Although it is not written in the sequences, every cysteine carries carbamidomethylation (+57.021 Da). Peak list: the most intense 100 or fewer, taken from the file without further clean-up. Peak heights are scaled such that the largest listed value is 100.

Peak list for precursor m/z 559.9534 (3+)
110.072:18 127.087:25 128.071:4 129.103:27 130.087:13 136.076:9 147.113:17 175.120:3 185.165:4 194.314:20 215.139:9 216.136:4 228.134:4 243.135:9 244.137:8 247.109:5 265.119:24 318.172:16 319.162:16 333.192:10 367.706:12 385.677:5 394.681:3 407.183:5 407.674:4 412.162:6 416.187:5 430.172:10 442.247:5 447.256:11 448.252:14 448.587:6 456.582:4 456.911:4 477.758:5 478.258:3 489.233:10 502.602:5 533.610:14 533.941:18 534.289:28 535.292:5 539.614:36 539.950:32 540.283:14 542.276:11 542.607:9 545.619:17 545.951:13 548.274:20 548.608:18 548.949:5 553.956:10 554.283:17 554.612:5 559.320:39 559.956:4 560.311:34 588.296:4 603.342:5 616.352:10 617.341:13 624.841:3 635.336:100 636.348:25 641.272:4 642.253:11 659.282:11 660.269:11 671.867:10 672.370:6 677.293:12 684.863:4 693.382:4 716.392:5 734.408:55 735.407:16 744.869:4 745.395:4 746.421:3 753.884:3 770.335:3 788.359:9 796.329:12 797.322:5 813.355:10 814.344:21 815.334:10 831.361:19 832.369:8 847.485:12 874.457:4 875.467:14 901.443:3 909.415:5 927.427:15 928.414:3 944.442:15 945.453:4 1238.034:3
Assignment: EYHTEK(+43.01)LVTSKGDK 75% / (+43.01)-EYHTEKLVTSKGDK 20%
Localization is not certain.
From protein: Fibrinogen alpha chain (FGA, P02671)
Location: 427-440
Neutral mass: 1676.838 Da
Interpreted peaks under the best match:
m/z 110.072: immonium H
m/z 129.103: y1-H2O
m/z 130.087: y1-NH3
m/z 136.076: immonium Y
m/z 147.113: y1
m/z 216.136: int SK
m/z 265.119: a2
m/z 318.172: y6^2
m/z 319.162: y3
m/z 367.706: y7^2
m/z 407.183: b6-H2O^2
m/z 407.674: b6-NH3^2
m/z 412.162: b3-H2O
m/z 416.187: b6^2
m/z 430.172: b3
m/z 447.256: y4
m/z 534.289: y5
m/z 535.292: y5+i
m/z 553.956: parent-H2O^3
m/z 554.283: parent-NH3^3
m/z 554.612: parent-NH3^3+i
m/z 559.956: parent^3
m/z 624.841: y11^2
m/z 635.336: y6
m/z 642.253: b5-H2O
m/z 660.269: b5
m/z 684.863: y12-NH3^2
m/z 693.382: y12^2
m/z 716.392: y7-H2O
m/z 734.408: y7
m/z 735.407: y7+i
m/z 813.355: b6-H2O
m/z 814.344: b6-NH3
m/z 831.361: b6
m/z 832.369: b6+i
m/z 847.485: y8
m/z 927.427: b7-NH3
m/z 944.442: b7
m/z 945.453: b7+i

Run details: The sample derives from Homo sapiens. Protease: trypsin. The fragmentation method was HCD.